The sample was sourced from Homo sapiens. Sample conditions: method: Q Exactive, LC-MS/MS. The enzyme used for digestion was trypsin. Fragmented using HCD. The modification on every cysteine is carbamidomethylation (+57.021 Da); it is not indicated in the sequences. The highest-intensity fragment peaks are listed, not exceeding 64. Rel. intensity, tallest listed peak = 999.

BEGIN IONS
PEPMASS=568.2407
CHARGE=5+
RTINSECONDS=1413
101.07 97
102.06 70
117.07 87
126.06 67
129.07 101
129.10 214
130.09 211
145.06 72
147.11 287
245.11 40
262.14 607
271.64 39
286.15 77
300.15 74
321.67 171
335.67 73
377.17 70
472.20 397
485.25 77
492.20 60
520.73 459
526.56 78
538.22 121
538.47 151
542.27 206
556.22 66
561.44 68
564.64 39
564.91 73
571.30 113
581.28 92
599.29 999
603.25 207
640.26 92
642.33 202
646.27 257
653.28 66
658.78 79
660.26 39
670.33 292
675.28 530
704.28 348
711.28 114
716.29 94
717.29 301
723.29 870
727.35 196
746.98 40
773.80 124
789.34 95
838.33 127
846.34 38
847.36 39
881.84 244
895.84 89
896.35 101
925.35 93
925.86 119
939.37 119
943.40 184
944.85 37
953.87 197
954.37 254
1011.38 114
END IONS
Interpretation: ERAAGGGAGSSEDDAQSRRDEQDDDDK (prob. 99%)
Modified residues: none
Chemical formula: C106H169N39O53
Calculated mass: 2836.1728 Da
Protein: Golgi phosphoprotein 3 (GOLPH3, Q9H4A6)
Observed mass: 2836.167 Da
Stretches of unproven order: E1-R2, A3-G5, A15-D23
Fragment ions: 101.07 [imm(Q)] | 102.06 [a1] | 117.07 [internal GS-CO] | 129.07 [internal AG] | 129.10 [y1-H2O] | 130.09 [y1-NH3] | 145.06 [internal GS] | 147.11 [y1] | 245.11 [y2-NH3] | 262.14 [y2] | 271.64 [b6^2] | 286.15 [b2] | 300.15 [b7^2] | 335.67 [b8^2] | 377.17 [y3] | 485.25 [b5] | 492.20 [y4] | 526.56 [y13^3] | 542.27 [b6] | 564.64 [precursor-H2O^5] | 564.91 [y14^3] | 571.30 [a7] | 581.28 [b7-H2O] | 599.29 [b7] | 603.25 [y15^3] | 642.33 [a8] | 646.27 [y16^3] | 670.33 [b8] | 675.28 [y17^3] | 704.28 [y18^3] | 723.29 [y19^3] | 727.35 [b9] | 746.98 [y20^3] | 789.34 [y13^2]